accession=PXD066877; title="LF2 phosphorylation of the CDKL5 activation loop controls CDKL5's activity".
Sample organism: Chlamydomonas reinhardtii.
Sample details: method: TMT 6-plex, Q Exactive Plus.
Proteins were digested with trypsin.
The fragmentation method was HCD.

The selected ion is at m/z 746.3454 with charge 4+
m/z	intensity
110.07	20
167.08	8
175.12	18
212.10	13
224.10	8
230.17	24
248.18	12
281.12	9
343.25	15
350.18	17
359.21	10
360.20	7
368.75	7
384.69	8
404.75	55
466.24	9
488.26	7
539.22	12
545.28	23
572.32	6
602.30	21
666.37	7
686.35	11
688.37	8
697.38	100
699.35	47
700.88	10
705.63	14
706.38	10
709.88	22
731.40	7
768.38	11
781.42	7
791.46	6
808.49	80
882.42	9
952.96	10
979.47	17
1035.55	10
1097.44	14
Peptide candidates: {"[TMT6plex]-IPRPDPPASGGGSAAGGDDPNS[Phospho]PGGGAGGAR at M+1": 0.90}
Molecular formula: C116[13C]4H191N39[15N]O47P
Bond coverage: 11 of 30
Source protein: Uncharacterized protein (CHLRE_15g639100v5, A0A2K3CWR1)
Measured neutral mass: 2981.352 Da (M+1 peak)
Residues whose order the peaks leave open: P2-D5, P6-G12, A14-D19, P20-S22, G26-A27, G28-A30
Ions assigned: {"175.12": "y1 +R", "360.20": "y4 +GGA", "488.26": "y6 +GA", "545.28": "y7 +G", "602.30": "y8 +G", "699.35": "y9 +P", "350.18": "y9^2+", "539.22": "y12^2+ +PNS[Phospho]", "343.25": "b1 +[TMT6plex]-I", "808.49": "b5", "404.75": "b5^2+", "666.37": "b12^2+", "709.88": "b13^2+ +S", "952.96": "b19^2+", "768.38": "y10-H3PO4", "384.69": "y10-H3PO4^2+", "882.42": "y11-H3PO4", "979.47": "y12-H3PO4", "791.46": "b5-NH3", "572.32": "b9-NH3^2+", "700.88": "b13-H2O^2+", "212.10": "internal-PN", "466.24": "internal-PRPD", "230.17": "whole tag"}